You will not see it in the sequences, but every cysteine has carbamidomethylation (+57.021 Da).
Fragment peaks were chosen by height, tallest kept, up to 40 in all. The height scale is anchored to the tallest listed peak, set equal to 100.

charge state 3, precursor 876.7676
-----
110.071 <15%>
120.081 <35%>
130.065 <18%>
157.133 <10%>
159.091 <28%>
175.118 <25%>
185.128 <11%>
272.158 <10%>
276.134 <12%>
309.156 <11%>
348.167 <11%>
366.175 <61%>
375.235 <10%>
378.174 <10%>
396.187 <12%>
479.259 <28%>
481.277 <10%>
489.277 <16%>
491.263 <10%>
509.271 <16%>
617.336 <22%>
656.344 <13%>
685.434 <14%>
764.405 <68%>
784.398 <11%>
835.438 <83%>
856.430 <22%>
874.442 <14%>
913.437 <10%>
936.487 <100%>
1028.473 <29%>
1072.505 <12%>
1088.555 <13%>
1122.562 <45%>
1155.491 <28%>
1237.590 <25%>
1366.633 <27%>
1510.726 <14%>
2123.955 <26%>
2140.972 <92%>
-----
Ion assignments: 175.118 (y1 +R), 375.235 (y3 +SI), 489.277 (y4 +N), 617.336 (y5 +Q), 764.405 (y6 +F), 835.438 (y7 +A), 936.487 (y8 +T), 1122.562 (y9 +W), 1237.590 (y10 +D), 1366.633 (y11 +E), 366.175 (b3 +LDH), 479.259 (b4 +I), 874.442 (b8), 348.167 (b3-H2O), 856.430 (b8-H2O), 276.134 (internal FQ), 309.156 (internal PPN), 396.187 (internal PPNS), 509.271 (internal PPNSL), 110.071 (immonium H), 120.081 (immonium F), 159.091 (immonium W)
Proposed peptide: LDHIPPNSLFQEDWTAFQNSIR
Probability correct: 0.99
Molecular formula: C119H174N32O36
Calculated monoisotopic mass: 2627.2769 Da
Intensity explained: 67%
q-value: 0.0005
Measured neutral mass: 2627.281 Da
Order not fixed by the main ion series: L1-H3, P5-S8, L9-Q11, S20-I21

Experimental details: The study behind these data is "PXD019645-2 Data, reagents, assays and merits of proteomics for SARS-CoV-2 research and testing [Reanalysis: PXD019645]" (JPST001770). enzyme=trypsin. The instrument was Orbitrap Fusion Lumos.